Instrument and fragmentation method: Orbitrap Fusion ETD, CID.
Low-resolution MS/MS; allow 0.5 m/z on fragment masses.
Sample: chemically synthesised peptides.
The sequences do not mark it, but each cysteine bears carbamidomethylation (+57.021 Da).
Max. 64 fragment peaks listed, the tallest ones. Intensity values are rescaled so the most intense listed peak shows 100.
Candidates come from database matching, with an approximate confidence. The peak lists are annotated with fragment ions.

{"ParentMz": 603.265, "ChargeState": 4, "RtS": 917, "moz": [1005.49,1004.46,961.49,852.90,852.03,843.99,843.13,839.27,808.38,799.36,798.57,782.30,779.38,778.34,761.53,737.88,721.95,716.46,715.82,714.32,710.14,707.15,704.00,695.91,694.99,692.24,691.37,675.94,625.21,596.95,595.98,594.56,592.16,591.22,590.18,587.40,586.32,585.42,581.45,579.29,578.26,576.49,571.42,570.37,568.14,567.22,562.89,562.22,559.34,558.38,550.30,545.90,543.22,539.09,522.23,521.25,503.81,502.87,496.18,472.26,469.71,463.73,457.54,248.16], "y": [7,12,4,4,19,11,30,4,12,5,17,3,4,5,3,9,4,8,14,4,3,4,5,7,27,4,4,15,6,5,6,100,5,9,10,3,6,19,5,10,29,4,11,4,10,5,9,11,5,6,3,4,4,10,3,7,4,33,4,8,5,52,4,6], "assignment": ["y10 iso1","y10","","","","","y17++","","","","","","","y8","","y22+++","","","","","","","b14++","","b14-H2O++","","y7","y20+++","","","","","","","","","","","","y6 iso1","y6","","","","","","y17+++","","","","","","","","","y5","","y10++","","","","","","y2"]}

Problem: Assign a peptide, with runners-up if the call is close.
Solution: QAADSDHPSSAHSDPESLGGTDTK
Posterior probability: 99%

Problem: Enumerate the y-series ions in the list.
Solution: y2, y5, y6, y7, y8, y10, y17, y20 and y22.

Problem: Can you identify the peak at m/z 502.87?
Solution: Peak at m/z 502.87, assigned y10++: the last 10 residues (PESLGGTDTK), charge 2+.

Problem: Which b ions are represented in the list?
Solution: b14.